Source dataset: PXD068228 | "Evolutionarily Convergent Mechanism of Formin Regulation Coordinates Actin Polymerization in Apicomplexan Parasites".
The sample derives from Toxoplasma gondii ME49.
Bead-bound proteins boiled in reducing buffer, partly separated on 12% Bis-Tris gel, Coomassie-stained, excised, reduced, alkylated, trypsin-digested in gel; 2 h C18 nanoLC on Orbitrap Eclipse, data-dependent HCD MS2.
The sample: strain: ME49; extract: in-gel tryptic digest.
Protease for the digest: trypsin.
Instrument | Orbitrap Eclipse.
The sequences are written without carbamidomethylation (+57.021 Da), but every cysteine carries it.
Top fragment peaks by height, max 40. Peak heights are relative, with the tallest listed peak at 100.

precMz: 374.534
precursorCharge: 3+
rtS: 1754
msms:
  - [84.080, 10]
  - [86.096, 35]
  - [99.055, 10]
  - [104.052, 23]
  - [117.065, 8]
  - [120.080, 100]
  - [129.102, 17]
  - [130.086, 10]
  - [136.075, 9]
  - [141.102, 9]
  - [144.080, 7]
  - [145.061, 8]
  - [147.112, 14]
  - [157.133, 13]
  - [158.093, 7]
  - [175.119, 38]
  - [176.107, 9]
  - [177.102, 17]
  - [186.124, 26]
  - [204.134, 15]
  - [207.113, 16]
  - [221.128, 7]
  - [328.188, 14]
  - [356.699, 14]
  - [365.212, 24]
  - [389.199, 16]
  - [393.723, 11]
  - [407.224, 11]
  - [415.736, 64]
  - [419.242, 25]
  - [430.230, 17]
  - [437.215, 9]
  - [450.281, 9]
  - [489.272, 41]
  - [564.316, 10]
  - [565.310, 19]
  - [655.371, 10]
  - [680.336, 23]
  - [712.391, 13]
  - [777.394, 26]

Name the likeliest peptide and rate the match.
GSFTGPRPFR [0.99]

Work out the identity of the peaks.
120.080: imm F
415.736: y_7 2+
489.272: y_8 2+
175.119: y_1
419.242: y_3
365.212: y_6 2+
356.699: y_6-NH3 2+
328.188: y_5-NH3 2+
712.391: y_6-NH3
407.224: y_7-NH3 2+
655.371: y_5-NH3
117.065: a_2
145.061: b_2
158.093: y_1-NH3
Apparently also in the isolation window: MNVPDDRFK/3 at m/z 374.52, with y_1 147.112, y_3 450.281, y_4 565.310, y_5 680.336, y_6 777.394